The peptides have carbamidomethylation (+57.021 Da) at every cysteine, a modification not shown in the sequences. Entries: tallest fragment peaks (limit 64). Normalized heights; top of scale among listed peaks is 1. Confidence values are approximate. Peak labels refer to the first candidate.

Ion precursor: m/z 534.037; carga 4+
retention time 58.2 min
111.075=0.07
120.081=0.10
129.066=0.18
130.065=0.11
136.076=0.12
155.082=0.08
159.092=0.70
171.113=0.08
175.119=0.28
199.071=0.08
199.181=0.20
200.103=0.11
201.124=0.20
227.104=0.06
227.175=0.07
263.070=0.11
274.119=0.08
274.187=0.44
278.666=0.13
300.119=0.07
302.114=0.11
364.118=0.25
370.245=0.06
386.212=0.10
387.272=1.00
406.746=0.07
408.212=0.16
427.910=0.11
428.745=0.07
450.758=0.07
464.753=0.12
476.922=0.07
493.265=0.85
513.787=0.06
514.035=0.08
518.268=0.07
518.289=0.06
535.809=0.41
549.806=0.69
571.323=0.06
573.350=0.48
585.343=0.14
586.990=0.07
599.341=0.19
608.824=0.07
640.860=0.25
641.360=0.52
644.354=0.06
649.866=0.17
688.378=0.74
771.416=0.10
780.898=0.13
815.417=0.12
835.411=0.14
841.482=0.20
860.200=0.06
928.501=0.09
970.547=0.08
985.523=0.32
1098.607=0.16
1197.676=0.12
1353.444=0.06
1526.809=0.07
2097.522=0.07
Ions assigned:
129.07  b2
159.09  immonium W
171.11  IG internal
175.12  y1
200.10  b3
201.12  VT internal
263.07  M(+15.99)D internal
274.12  DW-CO internal
274.19  y2
278.67  y4-NH3 2+
302.11  DW internal
364.12  TM(+15.99)D internal
370.25  y3-NH3
387.27  y3
408.21  b8 2+
464.75  b9 2+
493.27  b10 2+
518.27  y8 2+
549.81  b11 2+
573.35  y4
599.34  b12 2+
640.86  b13-H2O 2+
649.87  b13 2+
688.38  y5
771.42  y6-CH4SO
780.90  b15 2+
815.42  b8
835.41  y6
928.50  b9
985.52  b10
1098.61  b11
1197.68  b12
First choice: GAALHLHDIGIVTM(+15.99)DWLVR
Certainty: secure
Not ruled out: -
Chemical formula: C96H153N27O26S; Species: Homo sapiens; Measured neutral mass: 2132.119 Da; Order not fixed by the main ion series: G1-A2, L4-D8

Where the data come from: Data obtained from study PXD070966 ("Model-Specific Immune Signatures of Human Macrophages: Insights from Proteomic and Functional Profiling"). The sample was obtained from Homo sapiens. Recorded for this sample: material: PBMC-derived macrophages; treatment: IFN-gamma; dose: 10 ng/mL; time: 48 h; medium: RPMI-1640 with 5% human serum and M-CSF. The proteins were cleaved with trypsin. The mass spectrometer used was Orbitrap Exploris 480, with HCD as the fragmentation method.